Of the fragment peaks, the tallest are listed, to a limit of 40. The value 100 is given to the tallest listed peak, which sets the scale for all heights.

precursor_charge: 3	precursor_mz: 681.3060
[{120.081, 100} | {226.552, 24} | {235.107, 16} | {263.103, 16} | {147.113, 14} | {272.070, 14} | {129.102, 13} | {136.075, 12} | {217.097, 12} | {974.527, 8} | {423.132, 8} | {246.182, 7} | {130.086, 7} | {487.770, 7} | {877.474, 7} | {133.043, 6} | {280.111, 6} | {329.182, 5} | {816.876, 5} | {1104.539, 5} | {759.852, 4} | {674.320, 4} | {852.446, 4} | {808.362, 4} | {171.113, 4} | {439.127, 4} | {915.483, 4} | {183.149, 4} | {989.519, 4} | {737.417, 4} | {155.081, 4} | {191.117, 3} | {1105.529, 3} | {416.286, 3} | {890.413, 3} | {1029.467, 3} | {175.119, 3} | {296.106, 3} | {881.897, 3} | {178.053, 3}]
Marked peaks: 147.113 is y1, 246.182 is y2, 416.286 is y4, 737.417 is y7, 852.446 is y8, 1104.539 is y10, 674.320 is y12^2, 759.852 is y14^2, 816.876 is y15^2, 890.413 is y16^2, 263.103 is b2, 129.102 is y1-18, 130.086 is y1-17, 808.362 is y15-17^2, 881.897 is y16-17^2, 235.107 is a2, 171.113 is int. GL, 120.081 is F immonium, 136.075 is Y immonium
Sequences that fit:
1) FDFNGNGWDHDTGYGLVK (99%)
Calculated monoisotopic mass: 2040.8966 Da
Precursor mass error: -0.2 ppm
Share of listed intensity explained: 63%
Bond coverage: 10 of 17
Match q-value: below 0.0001
Taxon: Fervidobacterium pennivorans
Observed mass: 2040.896 Da
Order not fixed by the main ion series: F1-D2, G5-N6, G7-W8, D9-H10, T12-Y14, G15-L16

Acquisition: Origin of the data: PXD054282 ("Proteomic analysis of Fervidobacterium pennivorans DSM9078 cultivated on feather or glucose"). Sample: Fervidobacterium pennivorans DSM 9078. The peptides result from digestion with trypsin. The experiment used Orbitrap Exploris 480 as its mass spectrometer.